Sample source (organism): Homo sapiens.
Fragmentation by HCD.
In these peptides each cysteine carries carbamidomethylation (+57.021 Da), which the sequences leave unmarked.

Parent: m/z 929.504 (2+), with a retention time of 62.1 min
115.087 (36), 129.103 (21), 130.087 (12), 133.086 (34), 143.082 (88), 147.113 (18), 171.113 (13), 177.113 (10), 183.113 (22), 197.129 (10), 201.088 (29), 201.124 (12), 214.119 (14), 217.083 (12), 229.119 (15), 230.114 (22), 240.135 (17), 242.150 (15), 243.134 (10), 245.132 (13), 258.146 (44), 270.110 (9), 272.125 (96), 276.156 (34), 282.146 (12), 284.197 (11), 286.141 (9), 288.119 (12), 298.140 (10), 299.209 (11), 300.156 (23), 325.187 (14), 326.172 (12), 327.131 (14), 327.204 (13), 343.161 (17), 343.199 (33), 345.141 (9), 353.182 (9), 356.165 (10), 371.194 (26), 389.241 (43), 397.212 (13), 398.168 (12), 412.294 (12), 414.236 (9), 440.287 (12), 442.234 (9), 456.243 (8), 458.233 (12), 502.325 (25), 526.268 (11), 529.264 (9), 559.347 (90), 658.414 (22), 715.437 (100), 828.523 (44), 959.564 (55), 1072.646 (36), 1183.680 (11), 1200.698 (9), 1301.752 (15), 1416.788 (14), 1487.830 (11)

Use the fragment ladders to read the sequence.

The 2+ precursor ion, m/z 929.504, has neutral mass 1856.993 Da.

The y ladder begins at 19.018 (water plus a proton) and is read from the C-terminus:
y1 147.113: +128.095 = K
y2 276.156: +129.043 = E
y3 389.241: +113.085 = L/I
y4 502.325: +113.084 = L/I
y5 559.347: +57.022 = G
y6 658.414: +99.067 = V
y7 715.437: +57.023 = G
y8 828.523: +113.086 = L/I
y9 959.564: +131.041 = M
y10 1072.646: +113.082 = L/I
y11 1200.698: +128.052 = Q
y12 1301.752: +101.054 = T
y13 1416.788: +115.036 = D
y14 1487.830: +71.042 = A
Delta mass, final y ion to intact peptide (MH+): 370.17 = an unresolved gap

b series read N-terminus first; origin at a proton (1.007):
b2 143.082: +142.075 = possibly A + A
b3 272.125: +129.043 = E
b4 371.194: +99.069 = V
b5 442.234: +71.040 = A

These steps get as far as <142.075>EVADTQLMLGVGLLEK, leaving the gaps open. Mass does not tell L from I, so L stands for either.

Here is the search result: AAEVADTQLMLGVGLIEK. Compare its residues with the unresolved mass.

- AA: calculated 142.074, observed 142.075
Calculated mass 1856.992 Da; observed 1856.993 Da.

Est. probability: 0.99
Peaks accounted for:
- 715.437: y7
- 272.125: b3
- 559.347: y5
- 143.082: b2
- 959.564: y9
- 828.523: y8
- 258.146: y2-H2O
- 389.241: y3
- 1072.646: y10
- 115.087: a2
- 276.156: y2
- 343.199: a4
- 201.088: internal-AE
- 371.194: b4
- 502.325: y4
- 300.156: internal-AEV
- 230.114: internal-TQ
- 658.414: y6
- 129.103: y1-H2O
- 147.113: y1
- 229.119: internal-EV
- 1301.752: y12
- 242.150: internal-QL
- 1416.788: y13
- 214.119: internal-GVG
- 327.131: internal-DTQ-H2O
- 245.132: internal-LM
- 171.113: internal-VA
- 327.204: internal-LGVG
- 201.124: internal-EV-CO
- 217.083: internal-DT
- 282.146: internal-AEV-H2O
- 288.119: internal-ADT
- 130.087: y1-NH3
- 1487.830: y14
- 1183.680: y11-NH3
- 284.197: internal-GLI
- 243.134: internal-IE
- 353.182: b4-H2O
- 345.141: internal-DTQ
- 414.236: a5
- 1200.698: y11
- 270.110: internal-ADT-H2O
- 442.234: b5
- 286.141: internal-VAD